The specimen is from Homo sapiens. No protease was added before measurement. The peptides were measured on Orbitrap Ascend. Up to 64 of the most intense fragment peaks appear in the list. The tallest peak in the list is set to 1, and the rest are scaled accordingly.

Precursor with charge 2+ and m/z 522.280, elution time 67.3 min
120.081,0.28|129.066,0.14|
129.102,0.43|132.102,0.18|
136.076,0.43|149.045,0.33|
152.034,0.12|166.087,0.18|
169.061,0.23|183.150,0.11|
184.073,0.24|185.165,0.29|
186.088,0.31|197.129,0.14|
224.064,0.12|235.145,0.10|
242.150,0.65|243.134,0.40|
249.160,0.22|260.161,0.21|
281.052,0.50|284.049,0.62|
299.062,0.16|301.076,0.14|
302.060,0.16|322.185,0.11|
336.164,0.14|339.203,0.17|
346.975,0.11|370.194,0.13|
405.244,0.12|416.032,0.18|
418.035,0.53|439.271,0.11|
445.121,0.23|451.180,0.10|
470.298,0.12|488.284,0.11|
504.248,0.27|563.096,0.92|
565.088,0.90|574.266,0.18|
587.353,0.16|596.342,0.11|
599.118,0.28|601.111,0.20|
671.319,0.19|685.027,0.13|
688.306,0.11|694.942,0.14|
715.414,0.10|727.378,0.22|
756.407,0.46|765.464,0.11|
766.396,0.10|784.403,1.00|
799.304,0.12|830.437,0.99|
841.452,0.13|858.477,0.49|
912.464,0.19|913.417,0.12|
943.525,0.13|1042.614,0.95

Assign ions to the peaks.
m/z 132.10: y1 +L
m/z 260.16: y2 +Q
m/z 470.30: y4 +PI
m/z 858.48: y7 +MKE
m/z 186.09: b2 +GQ
m/z 574.27: b5 +MKE
m/z 671.32: b6 +P
m/z 336.16: b6(2+)
m/z 784.40: b7 +I
m/z 912.46: b8 +Q
m/z 242.15: y2-H2O
m/z 243.13: y2-NH3
m/z 841.45: y7-NH3
m/z 169.06: b2-NH3
m/z 766.40: b7-H2O
m/z 756.41: a7
m/z 339.20: PIQ internal

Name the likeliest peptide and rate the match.
* GQMKEPIQL	high

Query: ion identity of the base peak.
m/z 784.403, ion b7, the first 7 residues (GQMKEPI), charge 1+.